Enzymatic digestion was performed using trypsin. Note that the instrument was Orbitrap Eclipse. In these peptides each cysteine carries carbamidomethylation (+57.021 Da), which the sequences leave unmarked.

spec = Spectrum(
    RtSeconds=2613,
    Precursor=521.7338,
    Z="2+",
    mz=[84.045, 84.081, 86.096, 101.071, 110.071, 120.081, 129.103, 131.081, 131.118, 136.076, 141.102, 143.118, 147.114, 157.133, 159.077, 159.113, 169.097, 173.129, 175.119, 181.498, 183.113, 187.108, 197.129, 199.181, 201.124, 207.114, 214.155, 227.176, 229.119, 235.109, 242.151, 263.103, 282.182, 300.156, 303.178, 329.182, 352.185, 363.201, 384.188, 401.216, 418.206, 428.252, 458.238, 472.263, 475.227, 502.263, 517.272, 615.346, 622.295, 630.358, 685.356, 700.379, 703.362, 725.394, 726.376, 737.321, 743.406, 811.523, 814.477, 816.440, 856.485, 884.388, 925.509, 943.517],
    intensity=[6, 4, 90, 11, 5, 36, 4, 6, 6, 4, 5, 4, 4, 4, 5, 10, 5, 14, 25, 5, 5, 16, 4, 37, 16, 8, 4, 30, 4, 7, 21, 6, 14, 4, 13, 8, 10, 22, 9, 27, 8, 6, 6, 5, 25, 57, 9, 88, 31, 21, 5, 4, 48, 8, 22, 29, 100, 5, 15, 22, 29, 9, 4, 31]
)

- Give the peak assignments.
  175.119 = y1 +R | 418.206 = y4 +GAD | 475.227 = y5 +G | 622.295 = y6 +F | 737.321 = y7 +D | 884.388 = y8 +F | 159.077 = b2 +AS | 131.081 = a2 | 120.081 = Imm-F

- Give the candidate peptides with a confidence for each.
  ASFDFGGADR [99%]
Likely interfering peptide: VSIQITPER/2 at m/z 521.80, with 187.108 = b2 | 401.216 = y3 | 428.252 = b4 | 502.263 = y4 | 615.346 = y5 | 743.406 = y6 | 856.485 = y7 | 943.517 = y8